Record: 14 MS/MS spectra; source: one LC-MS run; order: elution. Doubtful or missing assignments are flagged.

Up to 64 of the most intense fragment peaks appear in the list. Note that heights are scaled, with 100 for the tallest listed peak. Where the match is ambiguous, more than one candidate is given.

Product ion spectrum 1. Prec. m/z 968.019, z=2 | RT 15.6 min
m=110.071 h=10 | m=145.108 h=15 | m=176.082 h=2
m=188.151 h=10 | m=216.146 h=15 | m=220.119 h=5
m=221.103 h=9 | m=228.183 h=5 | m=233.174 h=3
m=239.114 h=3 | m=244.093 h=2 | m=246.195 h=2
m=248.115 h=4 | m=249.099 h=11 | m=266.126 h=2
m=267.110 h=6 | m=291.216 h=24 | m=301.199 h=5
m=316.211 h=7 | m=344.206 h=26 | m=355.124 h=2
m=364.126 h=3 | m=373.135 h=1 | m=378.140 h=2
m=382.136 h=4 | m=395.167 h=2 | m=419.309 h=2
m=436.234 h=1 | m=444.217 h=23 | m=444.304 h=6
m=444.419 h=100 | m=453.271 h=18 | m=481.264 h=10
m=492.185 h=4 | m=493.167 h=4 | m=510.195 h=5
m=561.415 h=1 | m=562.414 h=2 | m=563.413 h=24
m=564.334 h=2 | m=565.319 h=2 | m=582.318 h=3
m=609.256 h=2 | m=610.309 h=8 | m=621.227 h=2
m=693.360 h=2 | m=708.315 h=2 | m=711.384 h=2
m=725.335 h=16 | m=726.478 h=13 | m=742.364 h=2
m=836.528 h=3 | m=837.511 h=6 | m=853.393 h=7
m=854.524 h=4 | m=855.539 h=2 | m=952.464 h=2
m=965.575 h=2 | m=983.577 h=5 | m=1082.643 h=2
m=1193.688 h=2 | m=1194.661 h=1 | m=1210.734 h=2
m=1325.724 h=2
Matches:
1. (itraq4)-AQHEDQVEQYK(itraq4)K(itraq4) (prob. 0.99)
Fragment ions:
mz,ion
110.07,imm H
145.11,cleaved tag
188.15,a1
216.15,b1
239.11,internal-HE-CO
244.09,internal-DQ
249.10,internal-HE-H2O
266.13,internal-QH
267.11,internal-HE
291.22,y1
316.21,a2
344.21,b2
355.12,internal-EDQ-H2O
364.13,internal-HED-H2O
373.14,internal-EDQ
382.14,internal-HED
395.17,internal-QHE
453.27,a3
481.26,b3
510.20,internal-QHED
563.41,y2
610.31,b4
708.32,b5-NH3
725.34,b5
726.48,y3
836.53,y4-H2O
837.51,y4-NH3
853.39,b6
952.46,b7
965.58,y5-H2O
983.58,y5
1082.64,y6
1193.69,y7-NH3
1325.72,y8

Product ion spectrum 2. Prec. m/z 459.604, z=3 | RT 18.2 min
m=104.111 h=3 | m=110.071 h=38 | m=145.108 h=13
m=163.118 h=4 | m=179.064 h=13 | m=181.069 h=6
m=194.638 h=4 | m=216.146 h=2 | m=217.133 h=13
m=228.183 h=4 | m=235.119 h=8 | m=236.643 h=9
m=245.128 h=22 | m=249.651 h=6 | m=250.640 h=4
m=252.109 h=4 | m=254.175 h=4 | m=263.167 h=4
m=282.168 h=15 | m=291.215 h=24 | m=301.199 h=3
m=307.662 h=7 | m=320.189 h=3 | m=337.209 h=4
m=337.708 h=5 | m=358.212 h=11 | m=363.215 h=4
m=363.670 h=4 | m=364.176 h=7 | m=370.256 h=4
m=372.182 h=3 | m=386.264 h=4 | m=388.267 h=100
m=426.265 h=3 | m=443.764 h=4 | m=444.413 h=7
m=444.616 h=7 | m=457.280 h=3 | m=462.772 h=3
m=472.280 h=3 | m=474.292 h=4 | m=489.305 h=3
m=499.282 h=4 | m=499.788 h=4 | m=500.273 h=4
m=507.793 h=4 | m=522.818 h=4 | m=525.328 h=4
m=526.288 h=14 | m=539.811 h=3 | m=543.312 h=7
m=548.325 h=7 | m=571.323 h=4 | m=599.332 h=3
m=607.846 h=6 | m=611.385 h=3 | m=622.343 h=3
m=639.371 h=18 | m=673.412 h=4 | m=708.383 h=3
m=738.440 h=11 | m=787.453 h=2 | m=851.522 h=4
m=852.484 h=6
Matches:
1. (itraq4)-HPFIVNHPK(itraq4) (prob. 0.99)
Fragment ions:
mz,ion
110.07,imm H
145.11,cleaved tag
194.64,y2^2
217.13,internal-PF-CO
235.12,internal-HP
245.13,internal-PF
252.11,internal-NH
254.18,a1
263.17,y3^2
282.17,b1
291.22,y1
320.19,b4^2
358.21,internal-PFI
370.26,y2-H2O
388.27,y2
426.27,y6^2
457.28,internal-PFIV
525.33,y3
526.29,b3
539.81,y8-NH3^2
548.33,y8^2
571.32,internal-PFIVN
622.34,y4-NH3
639.37,b4
708.38,internal-PFIVNH
738.44,b5
851.52,y6
852.48,b6

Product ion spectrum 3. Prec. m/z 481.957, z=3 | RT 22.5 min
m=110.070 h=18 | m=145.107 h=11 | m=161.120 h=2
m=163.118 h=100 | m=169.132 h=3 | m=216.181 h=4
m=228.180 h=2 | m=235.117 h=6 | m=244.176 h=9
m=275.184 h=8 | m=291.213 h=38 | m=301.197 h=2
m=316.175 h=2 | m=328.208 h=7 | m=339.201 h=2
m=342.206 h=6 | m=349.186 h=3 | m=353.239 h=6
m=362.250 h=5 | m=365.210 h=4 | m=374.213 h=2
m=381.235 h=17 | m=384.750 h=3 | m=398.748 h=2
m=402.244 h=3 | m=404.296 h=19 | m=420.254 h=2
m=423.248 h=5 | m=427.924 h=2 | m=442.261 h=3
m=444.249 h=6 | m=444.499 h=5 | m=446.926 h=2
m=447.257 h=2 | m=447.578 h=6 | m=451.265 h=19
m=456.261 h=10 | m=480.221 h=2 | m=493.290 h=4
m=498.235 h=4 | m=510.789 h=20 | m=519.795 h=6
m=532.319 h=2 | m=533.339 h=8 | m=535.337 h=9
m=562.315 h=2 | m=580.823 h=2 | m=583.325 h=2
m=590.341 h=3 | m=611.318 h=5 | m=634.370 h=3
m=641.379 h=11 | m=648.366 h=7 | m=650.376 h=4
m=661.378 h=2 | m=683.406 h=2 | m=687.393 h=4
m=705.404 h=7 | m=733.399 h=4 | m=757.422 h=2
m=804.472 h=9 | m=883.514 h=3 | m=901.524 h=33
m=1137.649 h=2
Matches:
1. (itraq4)-EK(itraq4)HLDLEK(itraq4) (prob. 0.99)
Fragment ions:
mz,ion
110.07,imm H
145.11,cleaved tag
291.21,y1
316.18,y4-NH3^2
342.21,b3^2
398.75,b4^2
402.24,y2-H2O
420.25,y2
447.26,b5-H2O^2
456.26,b5^2
533.34,y3
648.37,y4
683.41,b3

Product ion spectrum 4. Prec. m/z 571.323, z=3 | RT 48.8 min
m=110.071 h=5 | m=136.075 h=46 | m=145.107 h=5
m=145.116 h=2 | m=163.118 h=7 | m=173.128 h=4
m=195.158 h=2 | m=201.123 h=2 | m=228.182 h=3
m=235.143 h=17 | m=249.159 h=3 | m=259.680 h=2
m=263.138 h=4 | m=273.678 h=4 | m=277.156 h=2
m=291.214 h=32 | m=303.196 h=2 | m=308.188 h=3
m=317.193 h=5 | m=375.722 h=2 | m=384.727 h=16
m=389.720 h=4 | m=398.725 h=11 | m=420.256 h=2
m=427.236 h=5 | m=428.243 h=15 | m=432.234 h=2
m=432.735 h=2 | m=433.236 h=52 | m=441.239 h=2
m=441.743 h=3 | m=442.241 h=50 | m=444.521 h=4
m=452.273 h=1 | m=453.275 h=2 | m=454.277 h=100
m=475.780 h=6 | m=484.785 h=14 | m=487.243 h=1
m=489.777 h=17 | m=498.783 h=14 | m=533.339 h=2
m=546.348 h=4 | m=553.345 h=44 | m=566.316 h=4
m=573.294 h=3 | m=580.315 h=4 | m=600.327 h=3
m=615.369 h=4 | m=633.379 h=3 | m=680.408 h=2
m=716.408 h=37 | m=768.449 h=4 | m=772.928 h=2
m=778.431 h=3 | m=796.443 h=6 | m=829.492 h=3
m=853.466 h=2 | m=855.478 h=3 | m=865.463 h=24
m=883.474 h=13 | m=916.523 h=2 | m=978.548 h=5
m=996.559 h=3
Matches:
1. (itraq4)-K(itraq4)ESYSIYVYK(itraq4) (prob. 0.99)
Fragment ions:
mz,ion
136.08,imm Y
173.13,internal-SI-CO
201.12,internal-SI
235.14,internal-YV-CO
249.16,internal-IY-CO
263.14,internal-YV
273.68,b2^2
277.16,internal-IY
291.21,y1
308.19,b3-H2O^2
317.19,b3^2
389.72,b4-H2O^2
398.73,b4^2
433.24,b5-H2O^2
442.24,b5^2
454.28,y2
489.78,b6-H2O^2
498.78,b6^2
546.35,b2
553.35,y3
580.32,b7^2
615.37,b3-H2O
633.38,b3
716.41,y4
768.45,a4
778.43,b4-H2O
796.44,b4
829.49,y5
855.48,a5
865.46,b5-H2O
883.47,b5
916.52,y6
978.55,b6-H2O
996.56,b6

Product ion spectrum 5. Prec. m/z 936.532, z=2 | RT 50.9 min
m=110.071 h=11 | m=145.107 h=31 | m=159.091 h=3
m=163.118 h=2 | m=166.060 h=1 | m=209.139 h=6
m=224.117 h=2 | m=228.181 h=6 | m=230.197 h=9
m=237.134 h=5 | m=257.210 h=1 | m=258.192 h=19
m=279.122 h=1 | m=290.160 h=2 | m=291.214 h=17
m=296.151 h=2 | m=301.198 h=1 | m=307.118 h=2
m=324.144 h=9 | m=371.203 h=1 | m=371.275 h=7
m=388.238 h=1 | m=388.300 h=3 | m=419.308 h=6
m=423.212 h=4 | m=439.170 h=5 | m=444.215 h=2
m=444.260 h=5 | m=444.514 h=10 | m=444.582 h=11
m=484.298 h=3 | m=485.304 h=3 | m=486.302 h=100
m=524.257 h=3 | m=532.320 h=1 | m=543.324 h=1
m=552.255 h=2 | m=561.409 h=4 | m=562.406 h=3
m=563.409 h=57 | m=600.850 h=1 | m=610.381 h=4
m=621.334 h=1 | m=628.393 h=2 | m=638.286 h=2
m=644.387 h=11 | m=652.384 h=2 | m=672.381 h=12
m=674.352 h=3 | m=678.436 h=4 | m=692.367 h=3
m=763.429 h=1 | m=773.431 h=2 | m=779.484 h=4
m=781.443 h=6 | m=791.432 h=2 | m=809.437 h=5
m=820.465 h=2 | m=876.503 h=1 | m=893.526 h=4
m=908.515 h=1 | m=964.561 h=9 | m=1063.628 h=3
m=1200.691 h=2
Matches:
1. (itraq4)-ILDWHVANTDK(itraq4)K(itraq4) (prob. 0.99)
Fragment ions:
mz,ion
110.07,imm H
145.11,cleaved tag
159.09,imm W
209.14,internal-HV-CO
230.20,a1
237.13,internal-HV
258.19,b1
291.21,y1
296.15,internal-WH-CO
324.14,internal-WH
371.28,b2
423.21,internal-WHV
439.17,internal-DWH
486.30,b3
532.32,y7^2
552.26,internal-LDWH
563.41,y2
600.85,y8^2
644.39,a4
672.38,b4
678.44,y3
779.48,y4
781.44,a5
791.43,b11^2
809.44,b5
876.50,y5-NH3
893.53,y5
908.52,b6
964.56,y6
1063.63,y7
1200.69,y8

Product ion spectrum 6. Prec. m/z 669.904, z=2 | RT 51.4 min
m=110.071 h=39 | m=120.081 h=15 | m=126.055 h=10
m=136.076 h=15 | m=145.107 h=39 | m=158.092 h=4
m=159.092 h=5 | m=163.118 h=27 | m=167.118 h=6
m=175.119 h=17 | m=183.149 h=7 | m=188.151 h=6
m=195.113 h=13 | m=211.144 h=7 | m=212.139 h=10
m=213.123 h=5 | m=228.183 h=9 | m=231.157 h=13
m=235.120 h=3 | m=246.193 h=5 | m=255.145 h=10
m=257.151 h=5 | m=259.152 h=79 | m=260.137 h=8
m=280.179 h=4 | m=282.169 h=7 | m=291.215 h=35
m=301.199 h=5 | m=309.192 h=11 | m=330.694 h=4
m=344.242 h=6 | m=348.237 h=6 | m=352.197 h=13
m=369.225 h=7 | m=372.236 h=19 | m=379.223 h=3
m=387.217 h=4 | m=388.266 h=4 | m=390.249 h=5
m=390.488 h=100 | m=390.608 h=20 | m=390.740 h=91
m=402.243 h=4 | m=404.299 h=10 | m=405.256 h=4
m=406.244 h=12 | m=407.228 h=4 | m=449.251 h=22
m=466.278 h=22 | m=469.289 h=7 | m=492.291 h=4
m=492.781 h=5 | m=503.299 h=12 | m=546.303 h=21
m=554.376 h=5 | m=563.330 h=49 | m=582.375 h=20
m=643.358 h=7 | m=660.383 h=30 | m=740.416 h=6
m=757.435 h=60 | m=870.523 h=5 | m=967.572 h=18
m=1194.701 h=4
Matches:
1. (itraq4)-NLPLPPPPPPR (prob. 0.99)
Fragment ions:
mz,ion
158.09,y1-NH3
167.12,internal-PP-CO
175.12,y1
183.15,internal-LP-CO
195.11,internal-PP
211.14,internal-LP
231.16,a1
255.15,y2-NH3
259.15,b1
282.17,y5^2
330.69,y6^2
344.24,a2
352.20,y3-NH3
369.23,y3
372.24,b2
379.22,y7^2
449.25,y4-NH3
466.28,y4
469.29,b3
546.30,y5-NH3
554.38,a4
563.33,y5
582.38,b4
643.36,y6-NH3
660.38,y6
740.42,y7-NH3
757.44,y7
870.52,y8
967.57,y9

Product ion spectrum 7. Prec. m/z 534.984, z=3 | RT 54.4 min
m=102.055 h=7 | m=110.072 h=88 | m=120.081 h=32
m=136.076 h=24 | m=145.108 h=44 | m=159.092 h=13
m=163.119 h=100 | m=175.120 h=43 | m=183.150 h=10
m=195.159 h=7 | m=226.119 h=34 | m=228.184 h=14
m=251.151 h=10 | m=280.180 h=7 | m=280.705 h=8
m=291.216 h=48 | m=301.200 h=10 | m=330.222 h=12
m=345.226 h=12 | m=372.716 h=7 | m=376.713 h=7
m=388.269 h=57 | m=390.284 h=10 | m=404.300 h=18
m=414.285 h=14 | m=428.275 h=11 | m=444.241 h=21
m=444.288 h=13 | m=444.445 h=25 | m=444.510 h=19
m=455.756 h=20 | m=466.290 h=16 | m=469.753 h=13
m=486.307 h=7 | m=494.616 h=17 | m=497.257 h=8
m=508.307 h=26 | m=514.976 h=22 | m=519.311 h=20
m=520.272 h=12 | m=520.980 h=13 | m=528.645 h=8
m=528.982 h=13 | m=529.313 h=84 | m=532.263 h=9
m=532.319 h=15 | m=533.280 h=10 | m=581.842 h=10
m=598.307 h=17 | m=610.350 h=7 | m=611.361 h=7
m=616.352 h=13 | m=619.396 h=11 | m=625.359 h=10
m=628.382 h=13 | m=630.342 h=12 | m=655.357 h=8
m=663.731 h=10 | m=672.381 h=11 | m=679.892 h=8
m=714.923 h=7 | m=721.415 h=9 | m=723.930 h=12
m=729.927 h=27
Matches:
1. (itraq4)-LREEIEELK(itraq4)R (prob. 0.50)
2. (itraq4)-ELREEIERLK(itraq4) (prob. 0.35)
More than one sequence is compatible with the scan.
Fragment ions, taking the likeliest candidate:
mz,ion
102.06,imm E
145.11,cleaved tag
175.12,y1
280.71,y3^2
345.23,y4^2
466.29,y6^2
528.98,parent-H2O^3
529.31,parent-NH3^3
655.36,b4-NH3
672.38,b4
714.92,b9^2

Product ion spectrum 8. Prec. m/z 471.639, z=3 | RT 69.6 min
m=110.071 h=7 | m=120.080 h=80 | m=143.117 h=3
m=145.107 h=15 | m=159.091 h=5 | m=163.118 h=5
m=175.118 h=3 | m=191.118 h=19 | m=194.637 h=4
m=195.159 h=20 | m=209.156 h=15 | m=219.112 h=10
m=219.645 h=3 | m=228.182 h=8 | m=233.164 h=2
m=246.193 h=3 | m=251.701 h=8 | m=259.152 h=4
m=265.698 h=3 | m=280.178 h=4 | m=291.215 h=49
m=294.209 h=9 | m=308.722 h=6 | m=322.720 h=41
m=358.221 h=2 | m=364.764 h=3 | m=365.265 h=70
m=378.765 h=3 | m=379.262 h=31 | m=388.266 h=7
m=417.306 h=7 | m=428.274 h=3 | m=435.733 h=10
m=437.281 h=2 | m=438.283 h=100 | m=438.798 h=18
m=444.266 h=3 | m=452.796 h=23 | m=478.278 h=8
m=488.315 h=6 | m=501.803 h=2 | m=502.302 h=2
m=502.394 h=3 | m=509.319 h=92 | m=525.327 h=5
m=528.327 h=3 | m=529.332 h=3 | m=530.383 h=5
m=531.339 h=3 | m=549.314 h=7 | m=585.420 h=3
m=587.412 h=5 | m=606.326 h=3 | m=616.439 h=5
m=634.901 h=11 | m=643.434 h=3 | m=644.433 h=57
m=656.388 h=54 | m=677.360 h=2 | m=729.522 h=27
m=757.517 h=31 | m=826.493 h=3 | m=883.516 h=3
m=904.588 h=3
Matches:
1. (itraq4)-K(itraq4)IGGIFAFK(itraq4) (prob. 0.99)
Fragment ions:
mz,ion
120.08,imm F
145.11,cleaved tag
191.12,internal-FA-CO
209.16,b1^2
219.11,internal-FA
219.65,y2^2
265.70,b2^2
291.22,y1
294.21,b3^2
322.72,b4^2
379.26,b5^2
417.31,b1
438.28,y2
452.80,b6^2
488.32,b7^2
502.39,a2
509.32,y3
587.41,b3
616.44,a4
644.43,b4
656.39,y4
729.52,a5
757.52,b5
826.49,y6
883.52,y7
904.59,b6

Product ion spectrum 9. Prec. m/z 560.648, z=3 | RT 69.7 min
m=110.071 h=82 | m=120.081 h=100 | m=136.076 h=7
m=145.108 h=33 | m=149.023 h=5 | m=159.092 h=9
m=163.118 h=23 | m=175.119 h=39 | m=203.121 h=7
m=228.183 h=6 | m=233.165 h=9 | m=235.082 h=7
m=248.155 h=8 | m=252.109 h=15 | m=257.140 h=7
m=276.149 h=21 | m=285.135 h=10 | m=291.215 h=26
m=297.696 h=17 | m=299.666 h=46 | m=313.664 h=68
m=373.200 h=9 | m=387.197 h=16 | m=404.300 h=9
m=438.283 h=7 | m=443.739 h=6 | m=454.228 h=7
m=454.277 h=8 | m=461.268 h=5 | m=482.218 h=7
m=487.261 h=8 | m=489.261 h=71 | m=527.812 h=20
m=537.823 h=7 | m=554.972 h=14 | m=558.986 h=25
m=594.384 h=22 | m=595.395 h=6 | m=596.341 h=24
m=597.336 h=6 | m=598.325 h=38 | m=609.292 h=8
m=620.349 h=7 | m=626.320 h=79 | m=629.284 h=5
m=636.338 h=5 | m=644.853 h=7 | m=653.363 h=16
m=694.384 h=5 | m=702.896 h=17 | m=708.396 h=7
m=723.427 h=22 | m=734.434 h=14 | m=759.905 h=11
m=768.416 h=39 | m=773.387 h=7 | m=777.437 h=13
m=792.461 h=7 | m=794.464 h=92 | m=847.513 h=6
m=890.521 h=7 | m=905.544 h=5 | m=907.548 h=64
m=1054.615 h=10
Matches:
1. (itraq4)-MVNHFIAEFK(itraq4)R (prob. 0.99)
Fragment ions:
mz,ion
110.07,imm H
120.08,imm F
145.11,cleaved tag
175.12,y1
248.16,a1
252.11,internal-NH
257.14,internal-HF-CO
276.15,b1
285.14,internal-HF
297.70,y3^2
313.66,b4^2
387.20,b5^2
443.74,b6^2
454.28,y6^2
461.27,a3
489.26,b3
527.81,y7^2
554.97,parent-NH3^3
594.38,y3
596.34,y8^2
598.33,a4
609.29,b4-NH3
620.35,internal-AEFK(itraq4)
626.32,b4
644.85,y9-NH3^2
653.36,y9^2
694.38,y10-NH3^2
702.90,y10^2
723.43,y4
773.39,b5
777.44,y5-NH3
794.46,y5
890.52,y6-NH3
907.55,y6
1054.62,y7

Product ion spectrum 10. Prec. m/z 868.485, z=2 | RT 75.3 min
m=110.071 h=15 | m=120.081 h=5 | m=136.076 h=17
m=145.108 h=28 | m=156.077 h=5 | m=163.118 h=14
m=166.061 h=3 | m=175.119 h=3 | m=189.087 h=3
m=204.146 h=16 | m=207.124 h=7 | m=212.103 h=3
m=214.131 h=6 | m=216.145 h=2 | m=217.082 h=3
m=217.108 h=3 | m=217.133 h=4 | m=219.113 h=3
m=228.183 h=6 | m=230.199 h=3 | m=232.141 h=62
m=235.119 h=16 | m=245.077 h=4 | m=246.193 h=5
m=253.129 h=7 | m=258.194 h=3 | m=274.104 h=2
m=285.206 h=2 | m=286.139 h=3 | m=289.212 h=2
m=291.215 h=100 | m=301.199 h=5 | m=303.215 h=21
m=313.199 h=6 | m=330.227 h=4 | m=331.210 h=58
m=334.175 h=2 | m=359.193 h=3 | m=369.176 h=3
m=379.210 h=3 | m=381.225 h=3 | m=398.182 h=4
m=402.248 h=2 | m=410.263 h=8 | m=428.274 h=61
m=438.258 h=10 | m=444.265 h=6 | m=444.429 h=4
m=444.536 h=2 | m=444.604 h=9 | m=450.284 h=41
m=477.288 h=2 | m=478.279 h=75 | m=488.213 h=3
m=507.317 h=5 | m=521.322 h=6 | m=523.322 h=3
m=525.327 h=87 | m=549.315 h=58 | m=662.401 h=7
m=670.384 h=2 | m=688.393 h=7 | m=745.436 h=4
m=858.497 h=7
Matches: no confident match

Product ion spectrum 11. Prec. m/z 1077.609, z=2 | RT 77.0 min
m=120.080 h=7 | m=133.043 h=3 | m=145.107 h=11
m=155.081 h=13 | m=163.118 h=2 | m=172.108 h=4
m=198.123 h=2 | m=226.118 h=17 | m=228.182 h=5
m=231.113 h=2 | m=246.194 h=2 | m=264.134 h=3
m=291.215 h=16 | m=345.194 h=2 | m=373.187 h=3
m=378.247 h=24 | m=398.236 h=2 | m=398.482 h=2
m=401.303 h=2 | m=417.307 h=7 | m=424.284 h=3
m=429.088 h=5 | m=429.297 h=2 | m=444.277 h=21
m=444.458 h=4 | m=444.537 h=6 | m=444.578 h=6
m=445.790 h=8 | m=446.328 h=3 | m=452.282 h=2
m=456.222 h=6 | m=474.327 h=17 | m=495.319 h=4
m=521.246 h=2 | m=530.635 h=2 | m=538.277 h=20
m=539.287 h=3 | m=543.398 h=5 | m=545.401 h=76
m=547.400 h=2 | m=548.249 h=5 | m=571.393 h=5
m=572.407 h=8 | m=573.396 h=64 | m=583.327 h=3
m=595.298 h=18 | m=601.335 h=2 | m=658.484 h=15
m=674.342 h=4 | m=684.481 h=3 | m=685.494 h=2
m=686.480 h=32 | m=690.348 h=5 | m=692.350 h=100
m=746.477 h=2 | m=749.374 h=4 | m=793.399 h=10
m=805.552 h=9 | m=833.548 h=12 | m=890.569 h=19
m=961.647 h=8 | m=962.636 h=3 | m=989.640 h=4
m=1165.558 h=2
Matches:
1. (itraq4)-K(itraq4)GVLFGVPGAFTPGC(cam)SK(itraq4) (prob. 0.99)
Fragment ions:
mz,ion
120.08,imm F
133.04,imm C(cam)
155.08,internal-PG
226.12,internal-PGA
291.22,y1
373.19,internal-PGAF
378.25,y2
417.31,b1
446.33,a2
474.33,b2
521.25,y3-NH3
538.28,y3
545.40,a3
573.40,b3
595.30,y4
658.48,a4
674.34,y5-H2O
686.48,b4
692.35,y5
793.40,y6
805.55,a5
833.55,b5
890.57,b6
961.65,a7
989.64,b7

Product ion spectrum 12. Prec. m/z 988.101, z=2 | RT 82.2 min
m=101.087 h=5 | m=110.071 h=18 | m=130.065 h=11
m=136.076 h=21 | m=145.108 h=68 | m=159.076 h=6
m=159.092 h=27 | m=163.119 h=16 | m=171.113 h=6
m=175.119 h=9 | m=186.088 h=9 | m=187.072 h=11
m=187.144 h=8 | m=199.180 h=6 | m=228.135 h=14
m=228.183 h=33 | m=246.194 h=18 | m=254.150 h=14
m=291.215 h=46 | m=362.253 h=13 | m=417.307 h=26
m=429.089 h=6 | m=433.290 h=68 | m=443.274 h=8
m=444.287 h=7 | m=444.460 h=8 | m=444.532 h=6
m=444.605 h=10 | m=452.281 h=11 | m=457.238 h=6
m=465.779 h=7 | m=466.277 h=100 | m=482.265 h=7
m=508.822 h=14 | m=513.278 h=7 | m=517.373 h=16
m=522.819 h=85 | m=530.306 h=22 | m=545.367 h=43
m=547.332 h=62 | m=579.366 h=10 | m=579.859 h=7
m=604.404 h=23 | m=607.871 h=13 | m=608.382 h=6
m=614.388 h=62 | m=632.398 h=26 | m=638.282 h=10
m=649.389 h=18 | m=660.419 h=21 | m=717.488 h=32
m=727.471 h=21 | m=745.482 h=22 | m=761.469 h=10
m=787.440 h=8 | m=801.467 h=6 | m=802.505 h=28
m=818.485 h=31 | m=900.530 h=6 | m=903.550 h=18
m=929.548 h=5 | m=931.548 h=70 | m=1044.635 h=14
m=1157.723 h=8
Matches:
1. (itraq4)-K(itraq4)QSLGELIGTLNAAK(itraq4) (prob. 0.99)
Fragment ions:
mz,ion
145.11,cleaved tag
159.08,internal-GT
171.11,internal-LG
186.09,internal-NA
187.07,internal-GE
228.14,internal-LN
291.22,y1
362.25,y2
417.31,b1
433.29,y3
517.37,a2
522.82,b7^2
530.31,y4-NH3
545.37,b2
547.33,y4
579.37,b8^2
604.40,a3
607.87,b9^2
614.39,b3-H2O
632.40,b3
649.39,b10-H2O^2
660.42,y5
717.49,a4
727.47,b4-H2O
745.48,b4
761.47,y6
801.47,y7-NH3
802.51,b5
818.49,y7
903.55,a6
931.55,b6
1044.64,b7
1157.72,b8

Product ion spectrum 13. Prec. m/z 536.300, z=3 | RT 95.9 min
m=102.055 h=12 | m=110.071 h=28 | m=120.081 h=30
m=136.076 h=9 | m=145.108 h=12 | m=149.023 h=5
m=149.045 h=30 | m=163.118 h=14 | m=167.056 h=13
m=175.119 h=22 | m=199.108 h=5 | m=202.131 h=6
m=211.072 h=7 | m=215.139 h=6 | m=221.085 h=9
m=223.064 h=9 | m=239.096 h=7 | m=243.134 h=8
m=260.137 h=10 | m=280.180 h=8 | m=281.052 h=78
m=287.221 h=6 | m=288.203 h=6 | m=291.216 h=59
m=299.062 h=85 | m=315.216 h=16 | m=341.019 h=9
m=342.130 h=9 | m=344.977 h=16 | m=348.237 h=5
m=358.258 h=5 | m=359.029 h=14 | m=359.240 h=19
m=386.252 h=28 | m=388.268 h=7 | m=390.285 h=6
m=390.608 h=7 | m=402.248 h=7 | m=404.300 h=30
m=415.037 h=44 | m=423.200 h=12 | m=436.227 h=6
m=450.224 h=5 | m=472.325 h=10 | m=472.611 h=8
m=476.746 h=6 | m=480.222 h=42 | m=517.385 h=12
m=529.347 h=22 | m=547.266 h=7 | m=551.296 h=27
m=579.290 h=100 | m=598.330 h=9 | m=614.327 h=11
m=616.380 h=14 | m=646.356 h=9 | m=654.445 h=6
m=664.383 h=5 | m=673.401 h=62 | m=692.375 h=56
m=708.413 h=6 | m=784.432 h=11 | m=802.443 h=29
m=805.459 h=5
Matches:
1. (itraq4)-DYGVLLEGSGLALR (prob. 0.99)
Fragment ions:
mz,ion
102.06,imm E
136.08,imm Y
175.12,y1
260.14,b1
288.20,y2
359.24,y3
423.20,b2
472.33,y4
480.22,b3
529.35,y5
551.30,a4
579.29,b4
616.38,y6
664.38,a5
673.40,y7
692.38,b5
784.43,y8-H2O
802.44,y8
805.46,b6

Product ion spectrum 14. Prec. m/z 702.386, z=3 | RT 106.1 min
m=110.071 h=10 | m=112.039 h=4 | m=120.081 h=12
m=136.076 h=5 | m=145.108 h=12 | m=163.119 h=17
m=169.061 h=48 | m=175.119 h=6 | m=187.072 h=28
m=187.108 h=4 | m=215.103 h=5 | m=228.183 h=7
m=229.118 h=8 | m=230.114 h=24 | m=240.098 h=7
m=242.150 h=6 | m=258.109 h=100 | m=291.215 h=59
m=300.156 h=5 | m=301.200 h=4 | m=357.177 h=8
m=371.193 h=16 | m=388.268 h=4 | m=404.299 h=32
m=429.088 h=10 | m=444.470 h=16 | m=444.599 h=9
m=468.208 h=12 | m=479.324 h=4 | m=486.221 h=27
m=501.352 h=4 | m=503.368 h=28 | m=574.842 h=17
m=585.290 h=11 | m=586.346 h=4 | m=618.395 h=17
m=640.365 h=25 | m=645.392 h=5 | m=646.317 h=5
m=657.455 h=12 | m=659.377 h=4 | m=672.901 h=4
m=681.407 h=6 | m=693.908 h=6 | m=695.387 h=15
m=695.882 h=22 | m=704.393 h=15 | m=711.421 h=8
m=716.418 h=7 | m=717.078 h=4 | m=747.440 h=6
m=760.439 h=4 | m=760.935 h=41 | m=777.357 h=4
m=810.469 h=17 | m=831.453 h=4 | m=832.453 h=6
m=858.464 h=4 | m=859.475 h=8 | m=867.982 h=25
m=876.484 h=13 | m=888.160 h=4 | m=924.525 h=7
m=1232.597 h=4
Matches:
1. (ac)-SGALDVLQMK(itraq4)EEDVLK(itraq4) (prob. 0.99)
Fragment ions:
mz,ion
169.06,b2-H2O
187.07,b2
187.11,internal-DV-CO
215.10,internal-DV
229.12,internal-LD
230.11,a3
240.10,b3-H2O
242.15,internal-LQ
258.11,b3
291.22,y1
300.16,internal-ALD
357.18,internal-GALD
371.19,b4
404.30,y2
468.21,b5-H2O
486.22,b5
503.37,y3
574.84,y7^2
585.29,b6
618.40,y4
640.37,y8^2
645.39,internal-LQMK(itraq4)
646.32,internal-K(itraq4)EED
695.39,y9-H2O^2
695.88,y9-NH3^2
704.39,y9^2
747.44,y5
760.94,y10^2
810.47,y11^2
858.46,y6-H2O
859.48,y12-NH3^2
867.98,y12^2
876.48,y6
924.53,y13^2

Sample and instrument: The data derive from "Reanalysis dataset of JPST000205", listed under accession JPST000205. This sample is of Homo sapiens origin. Recorded for this sample: strain: HCT116; material: cells; health: colorectal cancer; itraq mix: metastatic clone (116, 117) vs non-metastatic parent clone (114, 115). The protease used was trypsin. MS instrument: LTQ Orbitrap Velos.